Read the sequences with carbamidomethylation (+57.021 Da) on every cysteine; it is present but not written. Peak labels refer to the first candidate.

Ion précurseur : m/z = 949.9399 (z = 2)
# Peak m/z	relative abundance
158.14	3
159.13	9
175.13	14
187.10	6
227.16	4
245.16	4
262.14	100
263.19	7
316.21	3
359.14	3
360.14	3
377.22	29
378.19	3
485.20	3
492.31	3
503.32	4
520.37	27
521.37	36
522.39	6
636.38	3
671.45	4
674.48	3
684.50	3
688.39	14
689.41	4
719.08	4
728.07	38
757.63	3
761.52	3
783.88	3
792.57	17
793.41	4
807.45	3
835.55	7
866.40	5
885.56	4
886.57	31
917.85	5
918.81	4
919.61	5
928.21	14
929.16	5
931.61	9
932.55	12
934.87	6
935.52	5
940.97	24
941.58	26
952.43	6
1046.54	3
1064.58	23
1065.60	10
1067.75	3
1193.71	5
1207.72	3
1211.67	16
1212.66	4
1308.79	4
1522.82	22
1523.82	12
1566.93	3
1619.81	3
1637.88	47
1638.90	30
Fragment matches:
- y1 +R, 175.13
- y2 +S, 262.14
- y3 +D, 377.22
- y4 +D, 492.31
- y8, 866.40
- y10 +PT, 1064.58
- y11 +F, 1211.67
- y12²⁺ +R, 684.50
- y13²⁺ +S, 728.07
- y14²⁺ +E, 792.57
- b2 +SV, 187.10
- b3 +E, 316.21
- b6 +ESR, 688.39
- b7 +F, 835.55
- b8 +P, 932.55
- b11 +TSS, 1207.72
- b12 +T, 1308.79
- b14 +VD, 1522.82
- b15 +D, 1637.88
- y1-NH3, 158.14
- y2-NH3, 245.16
- y6-H2O, 674.48
- y7-H2O, 761.52
- y10-H2O, 1046.54
- y11-H2O, 1193.71
- b6-NH3, 671.45
- b15-H2O, 1619.81
- a2, 159.13
- a7, 807.45
- p-H2O²⁺, 940.97
- y3+i, 378.19
- b6+i, 689.41
- y10+i, 1065.60
- y11+i, 1212.66
- b14+i, 1523.82
- b15+i, 1638.90
Shortlist:
  SVEESRFPTSSTVDDSR (prob. 0.99)
Mods: none; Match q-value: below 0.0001; Source protein: Clu domain-containing protein (TGME49_240380, S8F7I2); Protein positions: 3898-3914; Precursor neutral mass: 1897.865 Da; Order not fixed by the main ion series: S1-V2

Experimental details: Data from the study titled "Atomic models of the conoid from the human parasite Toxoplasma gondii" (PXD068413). Taxonomy: Toxoplasma gondii. Enzyme: trypsin. Data acquired on Orbitrap Eclipse. Low-resolution MS/MS; allow 0.5 m/z on fragment masses.